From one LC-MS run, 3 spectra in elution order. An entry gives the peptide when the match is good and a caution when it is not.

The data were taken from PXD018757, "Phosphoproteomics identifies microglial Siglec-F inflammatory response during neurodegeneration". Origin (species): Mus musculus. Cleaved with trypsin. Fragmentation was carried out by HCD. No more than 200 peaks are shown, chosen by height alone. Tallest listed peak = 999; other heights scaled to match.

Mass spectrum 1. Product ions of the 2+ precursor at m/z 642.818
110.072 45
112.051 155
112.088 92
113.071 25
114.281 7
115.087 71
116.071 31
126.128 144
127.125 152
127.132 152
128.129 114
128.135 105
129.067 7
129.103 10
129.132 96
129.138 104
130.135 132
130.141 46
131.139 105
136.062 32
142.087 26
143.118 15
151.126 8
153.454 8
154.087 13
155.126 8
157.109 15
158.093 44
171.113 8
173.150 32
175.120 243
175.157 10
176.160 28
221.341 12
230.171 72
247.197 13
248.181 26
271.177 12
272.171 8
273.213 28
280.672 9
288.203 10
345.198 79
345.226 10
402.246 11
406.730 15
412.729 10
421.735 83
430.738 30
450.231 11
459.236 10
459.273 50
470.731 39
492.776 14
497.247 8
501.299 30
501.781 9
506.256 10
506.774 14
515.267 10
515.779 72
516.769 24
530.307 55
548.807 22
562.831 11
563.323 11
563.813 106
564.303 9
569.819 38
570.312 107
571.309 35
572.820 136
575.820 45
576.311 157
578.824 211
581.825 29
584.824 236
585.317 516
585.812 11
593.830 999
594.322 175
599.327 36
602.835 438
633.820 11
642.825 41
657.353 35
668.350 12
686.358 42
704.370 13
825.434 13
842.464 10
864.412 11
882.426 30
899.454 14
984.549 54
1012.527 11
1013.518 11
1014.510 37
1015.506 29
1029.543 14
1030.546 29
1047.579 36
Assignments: 175.120 [y1]; 288.203 [y2]; 345.226 [y3]; 402.246 [y4]; 459.273 [y5]; 530.307 [y6]; 345.198 [b1]; 501.299 [b2]; 157.109 [y1-H2O]; 158.093 [y1-NH3]; 271.177 [y2-NH3]; 599.327 [y7-H3PO4]; 686.358 [y8-H3PO4]; 842.464 [y9-H3PO4]; 421.735 [y9-H3PO4 2+]; 657.353 [b4-H3PO4]; 899.454 [b8-H3PO4]; 450.231 [b8-H3PO4 2+]; 506.774 [b9-H3PO4 2+]; 593.830 [p-H3PO4 2+]; 633.820 [p-H2O 2+]; 112.088 [imm. R-NH3]; 230.171 [whole tag]; 126.128 [reporter]; 127.125 [reporter]; 127.132 [reporter]; 128.129 [reporter]; 128.135 [reporter]; 129.132 [reporter]; 129.138 [reporter]; 130.135 [reporter]; 130.141 [reporter]; 131.139 [reporter]
Suggested sequence: (+229.16)-DRSS(+79.97)AGGGLR
Estimated confidence: likely, 75%
Lower-ranked matches: (+229.16)-DRS(+79.97)SAGGGLR, long shot, 25%
Localization is not certain.
Precursor neutral mass: 1283.621 Da

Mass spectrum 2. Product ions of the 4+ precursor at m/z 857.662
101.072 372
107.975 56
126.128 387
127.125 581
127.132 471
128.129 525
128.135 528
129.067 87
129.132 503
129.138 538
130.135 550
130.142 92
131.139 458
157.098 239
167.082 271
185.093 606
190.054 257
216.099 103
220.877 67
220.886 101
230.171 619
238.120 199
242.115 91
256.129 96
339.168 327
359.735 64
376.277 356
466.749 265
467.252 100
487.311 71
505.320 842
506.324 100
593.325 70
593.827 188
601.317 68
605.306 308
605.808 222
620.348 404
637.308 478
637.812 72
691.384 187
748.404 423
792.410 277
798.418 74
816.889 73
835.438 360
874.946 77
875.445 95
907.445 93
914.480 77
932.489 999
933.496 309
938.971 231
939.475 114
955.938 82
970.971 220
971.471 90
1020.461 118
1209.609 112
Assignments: 376.277 [y1]; 505.320 [y2]; 620.348 [y3]; 691.384 [y4]; 748.404 [y5]; 835.438 [y6]; 932.489 [y7]; 466.749 [y7 2+]; 190.054 [b1]; 955.938 [b14 2+]; 487.311 [y2-H2O]; 914.480 [y7-H2O]; 637.308 [b9-H3PO4 2+]; 970.971 [b15-H3PO4 2+]; 129.067 [int. GA]; 157.098 [int. PS-CO]; 167.082 [int. PS-H2O]; 185.093 [int. PS]; 216.099 [int. QS]; 238.120 [int. PSA-H2O]; 242.115 [int. PSG]; 256.129 [int. PSA]; 101.072 [imm. Q]; 230.171 [whole tag]; 126.128 [reporter]; 127.125 [reporter]; 127.132 [reporter]; 128.129 [reporter]; 128.135 [reporter]; 129.132 [reporter]; 129.138 [reporter]; 130.135 [reporter]; 130.142 [reporter]; 131.139 [reporter]; 467.252 [y7 2+ 13C]; 506.324 [y2 13C]; 637.812 [b9-H3PO4 2+ 13C]; 933.496 [y7 13C]; 971.471 [b15-H3PO4 2+ 13C]
Suggested sequence: (+42.01)-M(+15.99)EEGGRDK(+229.16)T(+79.97)PVQSQQPSATTPSGADEK(+229.16)
Estimated confidence: very likely, 90%
Explained intensity: 83%; Precursor neutral mass: 3426.619 Da

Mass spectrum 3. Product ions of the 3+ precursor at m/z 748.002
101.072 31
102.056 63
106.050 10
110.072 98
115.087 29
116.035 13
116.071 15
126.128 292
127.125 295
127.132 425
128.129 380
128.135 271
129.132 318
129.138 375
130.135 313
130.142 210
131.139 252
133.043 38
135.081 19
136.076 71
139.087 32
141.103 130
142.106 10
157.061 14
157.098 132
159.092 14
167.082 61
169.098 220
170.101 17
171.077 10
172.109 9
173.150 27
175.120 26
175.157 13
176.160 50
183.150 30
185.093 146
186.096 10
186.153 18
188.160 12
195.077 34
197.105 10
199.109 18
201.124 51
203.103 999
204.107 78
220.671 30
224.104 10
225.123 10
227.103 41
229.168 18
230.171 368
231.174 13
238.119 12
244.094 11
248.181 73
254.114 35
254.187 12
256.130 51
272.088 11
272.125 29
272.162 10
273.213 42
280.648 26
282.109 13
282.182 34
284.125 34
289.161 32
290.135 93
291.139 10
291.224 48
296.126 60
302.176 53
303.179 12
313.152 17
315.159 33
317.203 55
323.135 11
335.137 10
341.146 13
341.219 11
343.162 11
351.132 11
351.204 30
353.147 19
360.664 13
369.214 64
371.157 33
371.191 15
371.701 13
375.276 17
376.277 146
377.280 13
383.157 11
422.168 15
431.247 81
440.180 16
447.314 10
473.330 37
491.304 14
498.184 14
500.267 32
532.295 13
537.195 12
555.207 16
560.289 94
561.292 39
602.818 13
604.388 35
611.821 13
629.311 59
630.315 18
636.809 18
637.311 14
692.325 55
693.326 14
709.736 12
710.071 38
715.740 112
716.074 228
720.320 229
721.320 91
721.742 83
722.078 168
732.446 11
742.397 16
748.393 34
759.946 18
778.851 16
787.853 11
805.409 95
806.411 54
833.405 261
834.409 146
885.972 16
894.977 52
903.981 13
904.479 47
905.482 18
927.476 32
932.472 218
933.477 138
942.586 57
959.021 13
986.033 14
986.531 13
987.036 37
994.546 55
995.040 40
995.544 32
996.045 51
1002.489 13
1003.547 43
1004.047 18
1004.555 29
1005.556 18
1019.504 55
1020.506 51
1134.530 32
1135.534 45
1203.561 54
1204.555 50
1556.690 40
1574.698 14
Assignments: 106.050 [y1]; 203.103 [y2]; 290.135 [y3]; 317.203 [b1]; 431.247 [b2]; 560.289 [b3]; 720.320 [b4]; 833.405 [b5]; 932.472 [b6]; 1019.504 [b7]; 1134.530 [b8]; 185.093 [y2-H2O]; 272.125 [y3-H2O]; 1203.561 [b9-H2O]; 532.295 [a3]; 692.325 [a4]; 805.409 [a5]; 904.479 [a6]; 272.162 [int. ALS]; 282.182 [int. PAL]; 284.125 [int. PEG]; 369.214 [int. PALS]; 371.157 [int. SPEG]; 102.056 [imm. E]; 133.043 [imm. C(cam)]; 230.171 [whole tag]; 126.128 [reporter]; 127.125 [reporter]; 127.132 [reporter]; 128.129 [reporter]; 128.135 [reporter]; 129.132 [reporter]; 129.138 [reporter]; 130.135 [reporter]; 130.142 [reporter]; 131.139 [reporter]; 186.096 [y2-H2O 13C]; 204.107 [y2 13C]; 231.174 [whole tag 13C]; 291.139 [y3 13C]; 561.292 [b3 13C]; 693.326 [a4 13C]; 721.320 [b4 13C]; 806.411 [a5 13C]; 834.409 [b5 13C]; 905.482 [a6 13C]; 933.477 [b6 13C]; 1020.506 [b7 13C]; 1204.555 [b9-H2O 13C]
Suggested sequence: (+229.16)-SNEC(+57.02)LVSDSPEGS(+79.97)PALSPS
Estimated confidence: toss-up, 50%
Lower-ranked matches: (+229.16)-SNEC(+57.02)LVSDS(+79.97)PEGSPALSPS, toss-up, 45%
Localization is not certain.
Precursor neutral mass: 2240.984 Da